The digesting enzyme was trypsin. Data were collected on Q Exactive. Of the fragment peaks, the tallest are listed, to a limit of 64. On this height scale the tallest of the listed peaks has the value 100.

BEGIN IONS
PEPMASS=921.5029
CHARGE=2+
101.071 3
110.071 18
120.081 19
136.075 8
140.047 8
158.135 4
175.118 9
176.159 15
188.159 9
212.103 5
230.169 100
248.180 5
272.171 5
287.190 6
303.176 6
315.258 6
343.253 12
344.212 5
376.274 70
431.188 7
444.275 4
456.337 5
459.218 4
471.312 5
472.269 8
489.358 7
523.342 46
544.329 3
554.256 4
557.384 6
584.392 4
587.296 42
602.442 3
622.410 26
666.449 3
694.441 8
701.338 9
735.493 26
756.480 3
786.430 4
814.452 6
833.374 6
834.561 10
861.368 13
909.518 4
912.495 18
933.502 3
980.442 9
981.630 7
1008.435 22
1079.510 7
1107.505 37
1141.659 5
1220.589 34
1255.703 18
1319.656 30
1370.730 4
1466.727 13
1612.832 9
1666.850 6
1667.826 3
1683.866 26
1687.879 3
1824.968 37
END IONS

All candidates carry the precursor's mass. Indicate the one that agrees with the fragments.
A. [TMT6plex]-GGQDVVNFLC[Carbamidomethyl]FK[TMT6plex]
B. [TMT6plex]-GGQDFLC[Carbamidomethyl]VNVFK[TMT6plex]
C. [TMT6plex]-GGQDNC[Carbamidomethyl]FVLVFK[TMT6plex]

C, [TMT6plex]-GGQDNC[Carbamidomethyl]FVLVFK[TMT6plex]. Count the b and y ions that match: 10 for A, 12 for B and 20 for C.

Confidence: firm, 99%
Fragment assignments: 101.071 imm Q | 120.081 imm F | 230.169 whole tag | 287.190 b1 | 344.212 b2 | 376.274 y1 | 444.275 a3 | 472.269 b3 | 523.342 y2 | 587.296 b4 | 622.410 y3 | 701.338 b5 | 735.493 y4 | 833.374 a6 | 834.561 y5 | 861.368 b6 | 912.495 prec-H2O++ | 980.442 a7 | 981.630 y6 | 1008.435 b7 | 1079.510 a8 | 1107.505 b8 | 1141.659 y7 | 1220.589 b9 | 1255.703 y8 | 1319.656 b10 | 1370.730 y9 | 1466.727 b11